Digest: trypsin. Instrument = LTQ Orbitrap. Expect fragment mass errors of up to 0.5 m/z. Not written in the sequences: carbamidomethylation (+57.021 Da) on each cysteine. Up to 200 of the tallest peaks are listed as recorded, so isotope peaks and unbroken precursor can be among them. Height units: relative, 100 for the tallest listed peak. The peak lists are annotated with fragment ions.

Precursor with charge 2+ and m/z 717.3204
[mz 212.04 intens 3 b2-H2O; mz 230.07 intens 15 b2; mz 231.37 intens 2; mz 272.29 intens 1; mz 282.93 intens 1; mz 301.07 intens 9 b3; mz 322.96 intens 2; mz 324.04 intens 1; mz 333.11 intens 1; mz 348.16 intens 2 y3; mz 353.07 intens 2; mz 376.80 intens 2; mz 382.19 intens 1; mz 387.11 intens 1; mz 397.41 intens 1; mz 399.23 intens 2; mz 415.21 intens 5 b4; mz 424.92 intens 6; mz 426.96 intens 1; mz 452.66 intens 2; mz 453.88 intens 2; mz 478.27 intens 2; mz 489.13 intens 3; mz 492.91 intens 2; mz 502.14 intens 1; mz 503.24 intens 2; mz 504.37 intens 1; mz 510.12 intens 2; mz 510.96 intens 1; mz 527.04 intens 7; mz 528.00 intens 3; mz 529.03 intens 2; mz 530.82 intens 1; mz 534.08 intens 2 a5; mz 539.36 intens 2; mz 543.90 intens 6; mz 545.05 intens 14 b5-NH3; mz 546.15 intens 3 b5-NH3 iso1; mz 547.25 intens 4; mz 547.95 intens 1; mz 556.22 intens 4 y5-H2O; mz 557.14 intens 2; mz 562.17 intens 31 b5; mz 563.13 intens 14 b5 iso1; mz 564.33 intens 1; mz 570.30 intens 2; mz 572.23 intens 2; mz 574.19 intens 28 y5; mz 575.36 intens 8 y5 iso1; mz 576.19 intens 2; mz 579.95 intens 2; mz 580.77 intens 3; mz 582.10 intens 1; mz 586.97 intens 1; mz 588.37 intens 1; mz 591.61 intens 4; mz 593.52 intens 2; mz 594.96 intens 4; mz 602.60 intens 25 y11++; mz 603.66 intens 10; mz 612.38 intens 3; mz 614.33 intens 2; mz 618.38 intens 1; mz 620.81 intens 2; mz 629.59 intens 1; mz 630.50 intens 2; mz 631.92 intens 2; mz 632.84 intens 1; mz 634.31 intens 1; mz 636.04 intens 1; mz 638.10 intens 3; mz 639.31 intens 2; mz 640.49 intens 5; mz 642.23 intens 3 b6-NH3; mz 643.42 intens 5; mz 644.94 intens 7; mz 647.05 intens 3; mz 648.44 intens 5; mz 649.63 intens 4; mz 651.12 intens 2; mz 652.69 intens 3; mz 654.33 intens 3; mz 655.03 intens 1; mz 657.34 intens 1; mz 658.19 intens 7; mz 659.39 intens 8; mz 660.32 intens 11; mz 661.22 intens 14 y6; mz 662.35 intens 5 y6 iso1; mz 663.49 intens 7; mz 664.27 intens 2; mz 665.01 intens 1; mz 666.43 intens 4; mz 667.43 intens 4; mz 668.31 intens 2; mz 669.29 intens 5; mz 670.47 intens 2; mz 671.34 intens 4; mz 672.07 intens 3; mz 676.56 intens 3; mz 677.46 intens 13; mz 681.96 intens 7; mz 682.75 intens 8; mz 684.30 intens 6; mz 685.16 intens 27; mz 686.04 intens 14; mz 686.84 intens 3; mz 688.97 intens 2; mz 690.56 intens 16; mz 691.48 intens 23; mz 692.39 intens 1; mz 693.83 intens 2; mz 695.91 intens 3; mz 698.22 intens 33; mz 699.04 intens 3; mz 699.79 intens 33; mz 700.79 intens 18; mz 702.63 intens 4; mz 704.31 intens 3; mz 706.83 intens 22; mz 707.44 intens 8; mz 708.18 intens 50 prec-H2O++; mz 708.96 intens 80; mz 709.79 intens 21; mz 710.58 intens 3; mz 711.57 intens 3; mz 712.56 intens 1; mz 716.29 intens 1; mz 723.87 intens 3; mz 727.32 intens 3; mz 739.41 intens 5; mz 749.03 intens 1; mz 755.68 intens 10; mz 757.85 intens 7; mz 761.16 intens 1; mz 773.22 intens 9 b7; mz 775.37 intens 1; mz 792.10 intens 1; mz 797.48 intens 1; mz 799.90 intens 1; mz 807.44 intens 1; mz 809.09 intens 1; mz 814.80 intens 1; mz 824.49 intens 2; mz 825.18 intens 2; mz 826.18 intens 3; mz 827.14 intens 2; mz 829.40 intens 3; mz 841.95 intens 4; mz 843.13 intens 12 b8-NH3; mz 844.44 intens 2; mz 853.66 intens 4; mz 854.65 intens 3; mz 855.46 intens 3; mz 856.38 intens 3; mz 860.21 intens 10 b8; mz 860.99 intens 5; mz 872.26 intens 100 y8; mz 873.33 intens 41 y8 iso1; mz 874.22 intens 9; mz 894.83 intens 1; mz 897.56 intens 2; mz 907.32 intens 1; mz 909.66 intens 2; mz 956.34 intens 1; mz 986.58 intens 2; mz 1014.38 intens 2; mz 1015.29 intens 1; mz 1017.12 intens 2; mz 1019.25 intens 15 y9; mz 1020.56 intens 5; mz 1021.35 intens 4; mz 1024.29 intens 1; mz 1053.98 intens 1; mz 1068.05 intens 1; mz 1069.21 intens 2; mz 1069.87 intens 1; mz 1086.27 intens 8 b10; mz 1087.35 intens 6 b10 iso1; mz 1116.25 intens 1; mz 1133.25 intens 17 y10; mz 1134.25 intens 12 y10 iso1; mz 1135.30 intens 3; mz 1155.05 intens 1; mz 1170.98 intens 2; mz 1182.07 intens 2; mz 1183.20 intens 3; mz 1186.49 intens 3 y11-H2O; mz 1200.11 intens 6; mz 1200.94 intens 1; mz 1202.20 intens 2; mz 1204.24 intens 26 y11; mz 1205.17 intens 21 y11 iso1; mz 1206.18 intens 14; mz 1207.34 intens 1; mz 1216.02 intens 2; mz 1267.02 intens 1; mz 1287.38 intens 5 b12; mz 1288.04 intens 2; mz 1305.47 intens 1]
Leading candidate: TQANM[+15.9949]PNSPENSK 99%
Mods: oxidation on M5
Molecular formula: C56H92N18O24S
Precursor mass error: +0.7 ppm
Backbone bonds with an ion: 8 of 12
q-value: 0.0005
Measured neutral mass: 1432.626 Da